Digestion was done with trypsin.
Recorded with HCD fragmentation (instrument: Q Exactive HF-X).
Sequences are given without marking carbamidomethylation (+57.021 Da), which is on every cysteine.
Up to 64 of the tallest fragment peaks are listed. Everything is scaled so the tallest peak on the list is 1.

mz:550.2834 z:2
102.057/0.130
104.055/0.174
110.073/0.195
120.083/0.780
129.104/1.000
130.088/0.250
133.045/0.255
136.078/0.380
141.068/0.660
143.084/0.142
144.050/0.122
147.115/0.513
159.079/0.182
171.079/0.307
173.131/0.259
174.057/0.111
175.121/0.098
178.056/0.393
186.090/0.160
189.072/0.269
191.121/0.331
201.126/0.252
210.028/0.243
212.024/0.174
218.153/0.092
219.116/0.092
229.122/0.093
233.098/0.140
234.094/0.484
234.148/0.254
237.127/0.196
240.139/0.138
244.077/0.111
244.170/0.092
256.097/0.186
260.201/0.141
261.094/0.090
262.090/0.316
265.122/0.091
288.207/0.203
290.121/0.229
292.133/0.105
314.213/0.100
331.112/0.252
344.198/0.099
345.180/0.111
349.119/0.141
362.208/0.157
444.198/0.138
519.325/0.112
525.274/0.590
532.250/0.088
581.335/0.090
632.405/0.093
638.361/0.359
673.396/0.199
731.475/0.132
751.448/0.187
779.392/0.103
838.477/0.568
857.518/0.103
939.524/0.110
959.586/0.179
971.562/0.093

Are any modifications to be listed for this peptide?
Modifications to report: none.

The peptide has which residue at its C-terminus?
Lysine [K].

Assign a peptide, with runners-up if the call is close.
CTSLIYQSK
ID confidence: firm, 99%

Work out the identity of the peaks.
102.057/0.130 ?
104.055/0.174 ?
110.073/0.195 ?
120.083/0.780 ?
129.104/1.000 y(1)-H2O
130.088/0.250 y(1)-NH3
133.045/0.255 a(1)
136.078/0.380 immonium Y
141.068/0.660 ?
143.084/0.142 ?
144.050/0.122 ?
147.115/0.513 y(1)
159.079/0.182 ?
171.079/0.307 ?
173.131/0.259 ?
174.057/0.111 ?
175.121/0.098 ?
178.056/0.393 ?
186.090/0.160 ?
189.072/0.269 ?
191.121/0.331 ?
201.126/0.252 ?
210.028/0.243 ?
212.024/0.174 ?
218.153/0.092 ?
219.116/0.092 ?
229.122/0.093 ?
233.098/0.140 ?
234.094/0.484 a(2)
234.148/0.254 y(2)
237.127/0.196 ?
240.139/0.138 ?
244.077/0.111 b(2)-H2O
244.170/0.092 ?
256.097/0.186 ?
260.201/0.141 ?
261.094/0.090 ?
262.090/0.316 b(2)
265.122/0.091 ?
288.207/0.203 ?
290.121/0.229 ?
292.133/0.105 ?
314.213/0.100 int. SLI
331.112/0.252 b(3)-H2O
344.198/0.099 y(3)-H2O
345.180/0.111 y(3)-NH3
349.119/0.141 b(3)
362.208/0.157 y(3)
444.198/0.138 b(4)-H2O
519.325/0.112 ?
525.274/0.590 y(4)
532.250/0.088 ?
581.335/0.090 ?
632.405/0.093 ?
638.361/0.359 y(5)
673.396/0.199 ?
731.475/0.132 ?
751.448/0.187 y(6)
779.392/0.103 ?
838.477/0.568 y(7)
857.518/0.103 ?
939.524/0.110 y(8)
959.586/0.179 ?
971.562/0.093 ?

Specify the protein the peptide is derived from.
Choloylglycine hydrolase family protein (RAK27_17955, A0AAW9K8N1, Carnobacterium maltaromaticum), residues 2 to 10.

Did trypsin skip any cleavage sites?
No site was missed.

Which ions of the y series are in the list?
y1, y2, y3, y4, y5, y6, y7 and y8.

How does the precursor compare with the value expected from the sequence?
The calculated value is m/z 550.2762, and the resulting error is +13.0 ppm.